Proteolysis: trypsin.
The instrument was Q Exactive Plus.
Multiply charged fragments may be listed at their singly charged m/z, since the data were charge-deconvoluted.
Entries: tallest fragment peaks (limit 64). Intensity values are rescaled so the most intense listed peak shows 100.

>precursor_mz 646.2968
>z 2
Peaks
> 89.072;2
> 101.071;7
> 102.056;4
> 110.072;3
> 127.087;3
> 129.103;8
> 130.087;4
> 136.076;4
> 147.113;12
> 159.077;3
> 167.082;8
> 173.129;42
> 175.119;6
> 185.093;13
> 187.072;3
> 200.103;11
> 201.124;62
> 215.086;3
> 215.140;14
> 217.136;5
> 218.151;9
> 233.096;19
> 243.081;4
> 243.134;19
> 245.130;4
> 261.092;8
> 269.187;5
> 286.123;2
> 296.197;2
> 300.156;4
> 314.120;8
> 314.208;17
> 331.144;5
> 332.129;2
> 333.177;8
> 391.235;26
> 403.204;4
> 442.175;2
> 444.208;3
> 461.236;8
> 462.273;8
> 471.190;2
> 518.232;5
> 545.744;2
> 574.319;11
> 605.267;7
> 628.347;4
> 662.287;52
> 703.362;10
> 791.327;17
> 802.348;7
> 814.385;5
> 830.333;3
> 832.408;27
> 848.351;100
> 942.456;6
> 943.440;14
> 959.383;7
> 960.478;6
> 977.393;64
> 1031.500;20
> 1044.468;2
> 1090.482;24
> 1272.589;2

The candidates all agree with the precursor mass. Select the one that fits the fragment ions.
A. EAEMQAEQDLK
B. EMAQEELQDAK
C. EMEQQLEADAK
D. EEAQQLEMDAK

Answer: B
Per candidate, the matched b and y ions number 2 for A, 10 for B, 5 for C and 3 for D.

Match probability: 99%
Peak assignments:
- y1, 147.113
- y2, 218.151
- y3, 333.177
- y4, 461.236
- y5, 574.319
- y6, 703.362
- y7, 832.408
- y9, 1031.500
- b2, 261.092
- b3, 332.129
- y1-H2O, 129.103
- y1-NH3, 130.087
- y2-NH3, 201.124
- y4-NH3, 444.208
- y8-H2O, 942.456
- y8-NH3, 943.440
- b2-H2O, 243.081
- b3-H2O, 314.120
- b4-H2O, 442.175
- a1, 102.056
- a2, 233.096
- MAQ internal, 331.144
- immonium Q, 101.071